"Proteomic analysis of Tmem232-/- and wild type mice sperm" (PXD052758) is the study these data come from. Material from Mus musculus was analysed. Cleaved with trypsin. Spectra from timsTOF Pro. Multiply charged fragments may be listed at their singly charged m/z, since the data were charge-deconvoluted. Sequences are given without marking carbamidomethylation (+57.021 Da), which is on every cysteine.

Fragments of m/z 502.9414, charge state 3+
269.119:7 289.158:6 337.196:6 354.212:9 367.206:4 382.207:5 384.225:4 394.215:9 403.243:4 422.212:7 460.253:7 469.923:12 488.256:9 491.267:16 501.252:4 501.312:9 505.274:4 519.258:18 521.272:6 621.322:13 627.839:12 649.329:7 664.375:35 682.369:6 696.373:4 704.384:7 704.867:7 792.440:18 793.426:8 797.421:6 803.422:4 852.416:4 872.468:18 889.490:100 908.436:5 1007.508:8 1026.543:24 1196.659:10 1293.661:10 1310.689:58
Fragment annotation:
| m/z | ion |
|---|---|
| 289.158 | y2 |
| 501.312 | y4 |
| 664.375 | y5 |
| 792.440 | y6 |
| 889.490 | y7 |
| 1026.543 | y8 |
| 1196.659 | y10 |
| 1310.689 | y12 |
| 704.384 | y13 2+ |
| 872.468 | y7-NH3 |
| 505.274 | y8-NH3 2+ |
| 1293.661 | y12-NH3 |
| 382.207 | int. PGGGL |
Assignment: VPGGGLHPQYVINR, 99%
Modified residues: none | Chemical formula: C68H107N21O18 | Intensity explained: 60% | Backbone bonds with an ion: 9 of 13 | Source protein: IQ domain-containing protein N (Iqcn, A0A1D5RMD1) | Position in protein: 191-204 | Neutral mass: 1505.802 Da | Order taken from the database: G5-L6, V11-I12, N13-R14